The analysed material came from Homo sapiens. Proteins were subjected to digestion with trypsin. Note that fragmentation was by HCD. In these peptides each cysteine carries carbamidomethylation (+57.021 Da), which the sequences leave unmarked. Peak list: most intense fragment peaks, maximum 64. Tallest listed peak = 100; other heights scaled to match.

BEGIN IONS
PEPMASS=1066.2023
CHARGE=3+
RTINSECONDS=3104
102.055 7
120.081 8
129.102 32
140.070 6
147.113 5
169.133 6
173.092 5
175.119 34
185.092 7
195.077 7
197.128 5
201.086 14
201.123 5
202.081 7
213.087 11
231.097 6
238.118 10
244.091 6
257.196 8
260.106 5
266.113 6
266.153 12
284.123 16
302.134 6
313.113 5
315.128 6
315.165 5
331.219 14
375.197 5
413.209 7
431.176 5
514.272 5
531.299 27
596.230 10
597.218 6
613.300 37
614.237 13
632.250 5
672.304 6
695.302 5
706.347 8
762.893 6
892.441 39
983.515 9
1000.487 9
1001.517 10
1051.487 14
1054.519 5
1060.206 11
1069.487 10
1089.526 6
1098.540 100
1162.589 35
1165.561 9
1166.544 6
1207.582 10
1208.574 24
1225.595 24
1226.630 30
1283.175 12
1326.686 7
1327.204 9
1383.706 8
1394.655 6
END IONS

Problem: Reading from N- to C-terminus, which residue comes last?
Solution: Arginine, written R.

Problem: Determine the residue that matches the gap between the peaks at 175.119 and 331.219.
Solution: A residue mass of 156.101, that of arginine (R), matches the observed gap of 156.100.

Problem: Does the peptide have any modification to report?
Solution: No modification to report.

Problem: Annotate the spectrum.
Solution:
y1 +R: 175.12
y2 +R: 331.22
y4 +AE: 531.30
y4^2: 266.15
y10: 1225.60
y10^2: 613.30
y12^2 +SV: 706.35
y13^2 +I: 762.89
y15^2 +CV: 892.44
y17^2 +TD: 1000.49
y19^2 +PV: 1098.54
y20^2 +K: 1162.59
y21^2 +K: 1226.63
y22^2 +L: 1283.18
y23^2 +S: 1326.69
y24^2 +N: 1383.71
b2 +ET: 231.10
b3 +A: 302.13
b4 +E: 431.18
b6 +NS: 632.25
b9 +LKK: 1001.52
y4-NH3: 514.27
y10-H2O: 1207.58
y10-NH3: 1208.57
y12-NH3: 1394.66
y19-H2O^2: 1089.53
b2-H2O: 213.09
b3-H2O: 284.12
b6-H2O: 614.24
b9-H2O: 983.52
a1: 102.06
precursor-H2O^3: 1060.21
PV-CO internal: 169.13
TA internal: 173.09
PS internal: 185.09
PV internal: 197.13
AE internal: 201.09
SL internal: 201.12
NS internal: 202.08
EN internal: 244.09
KK internal: 257.20
CV internal: 260.11
AEN internal: 315.13
NSL internal: 315.17
PVTDCV internal: 672.30
PSFFTD internal: 695.30
imm. F: 120.08

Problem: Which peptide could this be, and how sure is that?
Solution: ETAENSLKKPVTDCVISVPSFFTDAERR, probability 0.99

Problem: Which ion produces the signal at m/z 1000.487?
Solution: The peak at m/z 1000.487 belongs to y17^2, i.e. the last 17 residues (TDCVISVPSFFTDAERR), charge 2+.

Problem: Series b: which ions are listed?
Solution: b2, b3, b4, b6 and b9.

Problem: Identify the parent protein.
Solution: Heat shock protein 105 kDa (HSPH1, Q92598), residues 127 to 154.

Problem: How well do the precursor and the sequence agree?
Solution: A theoretical m/z of 1066.2030 puts the error at -0.6 ppm.